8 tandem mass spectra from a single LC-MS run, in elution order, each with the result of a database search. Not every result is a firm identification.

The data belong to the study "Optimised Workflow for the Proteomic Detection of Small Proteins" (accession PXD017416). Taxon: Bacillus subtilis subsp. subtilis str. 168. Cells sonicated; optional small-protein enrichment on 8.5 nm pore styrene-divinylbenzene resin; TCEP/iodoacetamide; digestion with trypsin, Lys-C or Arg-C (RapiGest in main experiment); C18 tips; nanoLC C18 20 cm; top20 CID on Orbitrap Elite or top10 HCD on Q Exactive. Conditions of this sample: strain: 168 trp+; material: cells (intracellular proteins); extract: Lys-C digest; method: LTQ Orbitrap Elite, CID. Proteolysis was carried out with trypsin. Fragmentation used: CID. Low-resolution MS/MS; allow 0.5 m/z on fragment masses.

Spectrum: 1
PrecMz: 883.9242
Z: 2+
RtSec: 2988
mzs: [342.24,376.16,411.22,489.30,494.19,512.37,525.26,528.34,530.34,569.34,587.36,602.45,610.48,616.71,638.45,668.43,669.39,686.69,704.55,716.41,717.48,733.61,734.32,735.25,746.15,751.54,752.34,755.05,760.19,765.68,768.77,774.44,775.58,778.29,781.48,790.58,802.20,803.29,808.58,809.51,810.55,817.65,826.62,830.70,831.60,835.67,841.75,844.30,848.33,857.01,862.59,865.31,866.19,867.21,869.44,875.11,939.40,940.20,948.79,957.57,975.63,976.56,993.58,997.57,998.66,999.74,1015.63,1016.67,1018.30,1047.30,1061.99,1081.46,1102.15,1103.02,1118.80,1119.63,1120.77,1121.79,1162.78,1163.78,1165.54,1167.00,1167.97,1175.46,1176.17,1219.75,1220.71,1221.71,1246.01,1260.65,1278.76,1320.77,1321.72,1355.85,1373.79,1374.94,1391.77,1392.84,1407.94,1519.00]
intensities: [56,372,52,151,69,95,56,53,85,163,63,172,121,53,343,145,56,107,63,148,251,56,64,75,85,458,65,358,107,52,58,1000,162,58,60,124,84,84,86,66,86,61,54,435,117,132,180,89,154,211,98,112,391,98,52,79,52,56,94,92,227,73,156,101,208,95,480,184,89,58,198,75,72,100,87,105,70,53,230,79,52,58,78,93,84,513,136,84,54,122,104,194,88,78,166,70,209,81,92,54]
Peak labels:
m/z 774.44: y7
m/z 1219.75: y11
m/z 1015.63: y9
m/z 376.16: y3
m/z 755.05: y14 2+
m/z 717.48: y6
m/z 1162.78: y10
m/z 975.63: b9-H2O
m/z 1391.77: b13
m/z 1320.77: y12
m/z 1016.67: y9 M+1
m/z 602.45: y5
m/z 1373.79: b13-H2O
m/z 775.58: y7 M+1
m/z 993.58: b9
m/z 489.30: y4
m/z 1220.71: y11 M+1
m/z 1260.65: b12-H2O
m/z 610.48: y11 2+
m/z 1278.76: b12
m/z 1407.94: y13
m/z 1321.72: y12 M+1
m/z 530.34: b5-H2O
m/z 1392.84: b13 M+1
m/z 875.11: prec-H2O 2+
m/z 1163.78: y10 M+1
m/z 1374.94: b13-H2O M+1
m/z 734.32: b7-H2O
m/z 704.55: y13 2+
m/z 587.36: b6-H2O
m/z 342.24: b3-H2O
m/z 1165.54: b11
Peptide: EETSTGFQLGDLIGD(cam)K
Estimated probability: 0.70
Alternatives: none of these (0.30)

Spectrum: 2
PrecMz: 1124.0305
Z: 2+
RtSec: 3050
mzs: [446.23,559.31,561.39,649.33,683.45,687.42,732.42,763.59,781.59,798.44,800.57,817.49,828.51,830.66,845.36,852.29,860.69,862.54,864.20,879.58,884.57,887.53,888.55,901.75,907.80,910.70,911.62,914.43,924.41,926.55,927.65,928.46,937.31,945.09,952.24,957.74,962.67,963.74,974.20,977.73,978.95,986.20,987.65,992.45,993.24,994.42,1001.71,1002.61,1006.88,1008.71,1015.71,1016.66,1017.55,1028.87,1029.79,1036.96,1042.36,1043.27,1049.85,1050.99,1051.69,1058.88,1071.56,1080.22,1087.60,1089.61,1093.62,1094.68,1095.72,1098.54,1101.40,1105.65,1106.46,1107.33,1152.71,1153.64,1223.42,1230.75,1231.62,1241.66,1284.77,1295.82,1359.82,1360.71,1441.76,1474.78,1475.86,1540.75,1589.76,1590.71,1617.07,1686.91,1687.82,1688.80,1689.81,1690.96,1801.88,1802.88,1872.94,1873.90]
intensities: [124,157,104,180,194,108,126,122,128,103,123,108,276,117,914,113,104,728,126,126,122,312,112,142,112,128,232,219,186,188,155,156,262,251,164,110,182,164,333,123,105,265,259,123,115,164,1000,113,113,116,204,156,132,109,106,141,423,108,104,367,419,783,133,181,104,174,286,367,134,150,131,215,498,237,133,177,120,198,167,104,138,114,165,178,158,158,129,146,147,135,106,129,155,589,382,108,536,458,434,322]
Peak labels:
m/z 1001.71: b17 2+
m/z 1688.80: b14
m/z 1801.88: b15
m/z 1802.88: b15 M+1
m/z 1872.94: b16
m/z 1689.81: b14 M+1
m/z 1050.99: b18 2+
m/z 1873.90: b16 M+1
m/z 887.53: b7
m/z 1230.75: b10
m/z 1360.71: y12
m/z 1359.82: b11
m/z 1474.78: b12
m/z 559.31: y5
m/z 1687.82: y15 M+1
m/z 1098.54: b9-NH3
m/z 1589.76: y14 or b13
m/z 1686.91: y15
m/z 446.23: y4
m/z 957.74: y17 2+
m/z 561.39: b4
Peptide: WFVKPNDEVDEDDVLAEVQ
Estimated probability: 0.99

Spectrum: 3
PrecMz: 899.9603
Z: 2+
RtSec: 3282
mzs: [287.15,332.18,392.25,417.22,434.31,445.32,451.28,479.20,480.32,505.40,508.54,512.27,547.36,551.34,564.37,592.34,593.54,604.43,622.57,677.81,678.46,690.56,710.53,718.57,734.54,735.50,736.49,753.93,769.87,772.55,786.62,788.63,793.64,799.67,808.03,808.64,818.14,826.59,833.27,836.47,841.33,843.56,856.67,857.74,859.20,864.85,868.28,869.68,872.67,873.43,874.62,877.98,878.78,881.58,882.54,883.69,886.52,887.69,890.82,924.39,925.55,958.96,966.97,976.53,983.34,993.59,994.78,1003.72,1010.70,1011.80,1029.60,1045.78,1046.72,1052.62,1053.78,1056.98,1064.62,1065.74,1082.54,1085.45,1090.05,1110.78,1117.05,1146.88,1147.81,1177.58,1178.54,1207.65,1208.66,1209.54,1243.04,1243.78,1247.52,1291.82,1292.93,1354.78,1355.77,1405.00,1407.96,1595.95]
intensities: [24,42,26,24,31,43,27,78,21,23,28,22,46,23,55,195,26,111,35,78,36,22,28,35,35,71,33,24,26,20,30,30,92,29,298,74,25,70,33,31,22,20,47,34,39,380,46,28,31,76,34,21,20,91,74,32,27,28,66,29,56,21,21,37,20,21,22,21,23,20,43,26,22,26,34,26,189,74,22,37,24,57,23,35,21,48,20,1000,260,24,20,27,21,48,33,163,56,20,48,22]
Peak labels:
m/z 1207.65: y12
m/z 808.03: y15 2+
m/z 1208.66: y12 M+1
m/z 592.34: b5
m/z 1354.78: y13
m/z 604.43: y12 2+
m/z 925.55: y9
m/z 1355.77: y13 M+1
m/z 564.37: a5
m/z 1407.96: b13
m/z 856.67: b8-H2O
m/z 445.32: b4
m/z 332.18: b3
m/z 718.57: a7
m/z 593.54: b5 M+1
m/z 392.25: y4
m/z 505.40: y5
m/z 1595.95: b15
Peptide: IAFLFPGQGSQ(deam)FIGMGK
Estimated probability: 0.95

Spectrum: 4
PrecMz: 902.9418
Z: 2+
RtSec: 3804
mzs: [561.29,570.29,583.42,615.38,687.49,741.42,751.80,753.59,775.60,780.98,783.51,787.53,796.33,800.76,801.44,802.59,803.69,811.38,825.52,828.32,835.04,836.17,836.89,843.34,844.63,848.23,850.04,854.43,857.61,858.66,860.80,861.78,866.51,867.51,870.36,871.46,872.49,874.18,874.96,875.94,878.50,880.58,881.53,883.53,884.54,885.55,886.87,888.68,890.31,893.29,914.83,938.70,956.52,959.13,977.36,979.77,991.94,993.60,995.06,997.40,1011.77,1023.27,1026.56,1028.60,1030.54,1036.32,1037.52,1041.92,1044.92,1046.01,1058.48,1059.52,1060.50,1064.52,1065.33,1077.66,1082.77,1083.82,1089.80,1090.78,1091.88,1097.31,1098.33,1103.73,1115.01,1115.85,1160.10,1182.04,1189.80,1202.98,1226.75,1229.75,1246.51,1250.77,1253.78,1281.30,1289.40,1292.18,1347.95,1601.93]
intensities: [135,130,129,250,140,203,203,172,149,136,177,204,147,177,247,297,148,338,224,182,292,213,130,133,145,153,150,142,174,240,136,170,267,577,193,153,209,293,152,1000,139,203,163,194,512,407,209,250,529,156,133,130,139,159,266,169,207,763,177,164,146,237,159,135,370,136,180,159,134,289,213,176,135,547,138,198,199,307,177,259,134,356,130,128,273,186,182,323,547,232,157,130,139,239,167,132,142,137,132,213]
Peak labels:
m/z 1064.52: y10
m/z 890.31: y8
m/z 1030.54: b9
m/z 811.38: b7-NH3
m/z 977.36: y9
m/z 741.42: b6
m/z 828.32: b7
m/z 1065.33: y10 M+1
m/z 561.29: y5-H2O
Peptide: IDIVNWSSDPVEFVAN
Estimated probability: 0.80
Alternatives: none of these (0.20)

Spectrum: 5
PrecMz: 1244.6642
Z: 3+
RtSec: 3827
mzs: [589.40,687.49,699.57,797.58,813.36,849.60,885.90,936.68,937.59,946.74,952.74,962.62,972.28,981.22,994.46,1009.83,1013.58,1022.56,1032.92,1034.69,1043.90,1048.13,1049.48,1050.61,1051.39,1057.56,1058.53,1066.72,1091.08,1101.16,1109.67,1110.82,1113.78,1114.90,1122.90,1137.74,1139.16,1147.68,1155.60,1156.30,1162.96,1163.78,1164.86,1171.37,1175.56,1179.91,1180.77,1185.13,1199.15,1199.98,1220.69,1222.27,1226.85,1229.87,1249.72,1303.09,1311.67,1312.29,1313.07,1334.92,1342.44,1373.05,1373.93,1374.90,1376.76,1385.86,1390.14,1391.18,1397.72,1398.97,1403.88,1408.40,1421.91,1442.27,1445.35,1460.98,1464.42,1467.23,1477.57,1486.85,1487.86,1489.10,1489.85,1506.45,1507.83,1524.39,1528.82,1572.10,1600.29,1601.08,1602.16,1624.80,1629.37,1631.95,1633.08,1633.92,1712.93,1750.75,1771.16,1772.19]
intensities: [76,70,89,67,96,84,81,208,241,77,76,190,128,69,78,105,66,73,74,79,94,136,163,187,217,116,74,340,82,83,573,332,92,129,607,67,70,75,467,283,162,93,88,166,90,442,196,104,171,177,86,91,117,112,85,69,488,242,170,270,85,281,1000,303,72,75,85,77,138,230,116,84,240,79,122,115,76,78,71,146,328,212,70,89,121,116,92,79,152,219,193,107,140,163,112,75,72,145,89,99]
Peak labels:
m/z 1373.93: y12
m/z 1122.90: b23 2+
m/z 1109.67: b10
m/z 1311.67: y26 2+
m/z 1155.60: y22 2+
m/z 1179.91: b24 2+
m/z 1110.82: b10 M+1
m/z 1487.86: y13
m/z 1374.90: y12 M+1
m/z 1334.92: b13
m/z 1421.91: b14
m/z 1601.08: y14
m/z 936.68: y8
m/z 1602.16: y14 M+1
m/z 962.62: b9
m/z 1050.61: y20 2+
m/z 1631.95: b16
m/z 972.28: b20-H2O 2+
m/z 1403.88: b14-H2O
m/z 1633.08: b16 M+1
m/z 1009.83: b21 2+
m/z 1772.19: y16 M+1
m/z 1163.78: y10
m/z 1113.78: b23-H2O 2+
m/z 1771.16: y16
m/z 1506.45: b30-H2O 2+
m/z 849.60: y7 or b8
m/z 1572.10: b31 2+
m/z 589.40: y5
m/z 1477.57: y29 2+
m/z 687.49: y12 2+
m/z 981.22: b20 2+
Peptide: LEELGVHAIM(ox)PGASPIGSGQGILNPLNLSFIIEQ(deam)AK as its M+1 isotope
Estimated probability: 0.75
Alternatives: LEELGVHAIM(ox)PGASPIGSGQ(deam)GILNPLNLSFIIEQ(deam)AK (0.10); none of these (0.15)
A deamidated peptide is hard to tell from a heavier isotope of the unmodified one.

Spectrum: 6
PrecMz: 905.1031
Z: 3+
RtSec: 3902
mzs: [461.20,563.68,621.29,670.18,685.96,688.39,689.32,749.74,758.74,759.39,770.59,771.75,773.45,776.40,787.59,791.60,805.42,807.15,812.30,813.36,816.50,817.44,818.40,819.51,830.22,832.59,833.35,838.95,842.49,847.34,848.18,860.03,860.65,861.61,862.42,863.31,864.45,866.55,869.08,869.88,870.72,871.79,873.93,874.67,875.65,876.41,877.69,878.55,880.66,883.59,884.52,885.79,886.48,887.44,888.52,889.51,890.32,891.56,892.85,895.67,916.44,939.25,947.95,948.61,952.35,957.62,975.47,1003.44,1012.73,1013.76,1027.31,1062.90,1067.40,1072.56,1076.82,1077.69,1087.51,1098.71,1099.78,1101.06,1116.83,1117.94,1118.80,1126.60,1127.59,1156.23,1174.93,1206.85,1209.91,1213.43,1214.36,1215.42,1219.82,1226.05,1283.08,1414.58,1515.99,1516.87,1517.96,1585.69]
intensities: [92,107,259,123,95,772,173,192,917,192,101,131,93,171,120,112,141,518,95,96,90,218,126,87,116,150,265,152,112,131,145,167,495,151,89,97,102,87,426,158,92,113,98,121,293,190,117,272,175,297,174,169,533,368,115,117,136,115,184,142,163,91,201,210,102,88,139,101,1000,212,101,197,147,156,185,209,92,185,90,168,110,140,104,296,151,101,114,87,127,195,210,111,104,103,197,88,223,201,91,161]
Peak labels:
m/z 1012.73: b18 2+
m/z 688.39: y6
m/z 1126.60: y10
m/z 817.44: y7
m/z 1214.36: b10
m/z 947.95: b17 2+
m/z 749.74: y14 2+
m/z 880.66: y16 2+
m/z 689.32: y6 M+1
m/z 916.44: y8
m/z 1585.69: b14
m/z 1127.59: y10 M+1
m/z 1067.40: b9
m/z 805.42: b7
m/z 818.40: y7 M+1
m/z 1215.42: b10 M+1
m/z 952.35: b8
m/z 1003.44: y18 2+ or b18-H2O 2+
m/z 1414.58: b12
Peptide: EFGEDQVFDFSLGNPIVEPPEAFK as its M+2 isotope
Estimated probability: 0.90

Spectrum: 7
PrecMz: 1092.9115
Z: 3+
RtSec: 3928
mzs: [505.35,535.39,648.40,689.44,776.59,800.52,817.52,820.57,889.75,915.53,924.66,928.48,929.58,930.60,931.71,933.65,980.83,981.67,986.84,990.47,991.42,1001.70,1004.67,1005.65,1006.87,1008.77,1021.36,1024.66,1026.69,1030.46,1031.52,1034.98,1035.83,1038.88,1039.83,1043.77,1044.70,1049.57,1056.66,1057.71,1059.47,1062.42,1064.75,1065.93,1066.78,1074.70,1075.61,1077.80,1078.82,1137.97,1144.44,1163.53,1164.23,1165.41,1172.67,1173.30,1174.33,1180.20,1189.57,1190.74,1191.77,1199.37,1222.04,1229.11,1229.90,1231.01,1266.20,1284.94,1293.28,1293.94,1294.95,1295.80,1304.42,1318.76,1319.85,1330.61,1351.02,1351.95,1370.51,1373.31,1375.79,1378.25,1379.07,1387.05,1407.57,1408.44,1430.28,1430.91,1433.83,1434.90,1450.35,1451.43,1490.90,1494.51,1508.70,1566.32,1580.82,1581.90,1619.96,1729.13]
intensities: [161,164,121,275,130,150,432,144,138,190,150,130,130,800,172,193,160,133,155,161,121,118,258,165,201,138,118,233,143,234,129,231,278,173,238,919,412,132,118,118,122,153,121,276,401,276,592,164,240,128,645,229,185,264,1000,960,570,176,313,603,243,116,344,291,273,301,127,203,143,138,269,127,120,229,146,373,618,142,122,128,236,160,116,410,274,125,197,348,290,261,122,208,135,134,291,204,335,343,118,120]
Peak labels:
m/z 1172.67: y22 2+
m/z 1043.77: y10
m/z 930.60: y9
m/z 1144.44: y21 2+
m/z 1351.02: y25 2+
m/z 1190.74: y11
m/z 817.52: y8
m/z 1044.70: y10 M+1
m/z 1387.05: b26 2+
m/z 1330.61: b25 2+
m/z 1231.01: b23 2+
m/z 1508.70: b29 2+
m/z 689.44: y7
m/z 1407.57: y26 2+
m/z 1294.95: b24 2+
m/z 1191.77: y11 M+1
m/z 1375.79: y13
m/z 1430.28: b27 2+
m/z 933.65: b9
m/z 915.53: b9-H2O
m/z 931.71: y9 M+1
m/z 990.47: b10
m/z 505.35: y5
m/z 800.52: y8-NH3
m/z 820.57: b8 or b16-H2O 2+
m/z 1293.28: y24 2+
m/z 1026.69: y10-NH3
m/z 1008.77: b19 2+
m/z 1490.90: y14
m/z 1494.51: y28 2+
m/z 991.42: b10 M+1
m/z 1619.96: y15
Peptide: AFASSLDQIGPITRTVEDNAFLLQAISGVDK
Estimated probability: 0.99

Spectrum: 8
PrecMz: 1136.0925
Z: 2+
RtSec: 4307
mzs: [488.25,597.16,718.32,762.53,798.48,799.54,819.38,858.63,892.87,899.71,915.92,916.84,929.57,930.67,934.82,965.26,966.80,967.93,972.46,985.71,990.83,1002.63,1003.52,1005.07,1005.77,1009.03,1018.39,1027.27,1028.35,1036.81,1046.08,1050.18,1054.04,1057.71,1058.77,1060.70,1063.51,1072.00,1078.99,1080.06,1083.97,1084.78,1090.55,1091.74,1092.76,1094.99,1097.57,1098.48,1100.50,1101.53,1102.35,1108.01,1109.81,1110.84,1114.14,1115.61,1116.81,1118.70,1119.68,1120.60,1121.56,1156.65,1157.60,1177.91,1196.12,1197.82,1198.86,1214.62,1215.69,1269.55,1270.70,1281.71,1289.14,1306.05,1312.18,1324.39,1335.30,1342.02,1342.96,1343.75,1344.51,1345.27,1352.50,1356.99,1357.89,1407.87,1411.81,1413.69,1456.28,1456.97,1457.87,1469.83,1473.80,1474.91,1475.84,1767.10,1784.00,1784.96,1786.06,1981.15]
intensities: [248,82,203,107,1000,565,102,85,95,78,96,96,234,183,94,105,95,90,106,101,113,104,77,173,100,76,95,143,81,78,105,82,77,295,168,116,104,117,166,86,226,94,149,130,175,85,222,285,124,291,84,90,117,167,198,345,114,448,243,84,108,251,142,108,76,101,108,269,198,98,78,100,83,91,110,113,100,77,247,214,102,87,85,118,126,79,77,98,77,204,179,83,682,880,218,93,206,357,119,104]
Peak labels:
m/z 798.48: y9
m/z 1473.80: b14
m/z 799.54: y9 M+1
m/z 1784.96: y18
m/z 1115.61: b11
m/z 1057.71: y11
m/z 1214.62: b12
m/z 1156.65: y12
m/z 488.25: y5
m/z 929.57: y10
m/z 1097.57: b11-H2O
m/z 1784.00: b18
m/z 1215.69: b12 M+1
m/z 1058.77: y11 M+1
m/z 1157.60: y12 M+1
m/z 1786.06: y18 M+1
m/z 1116.81: b11 M+1
m/z 1002.63: b10
m/z 1469.83: y15
m/z 1003.52: b10 M+1
Peptide: ALNGMDSLLSIVQMPGGVPVATT
Estimated probability: 0.90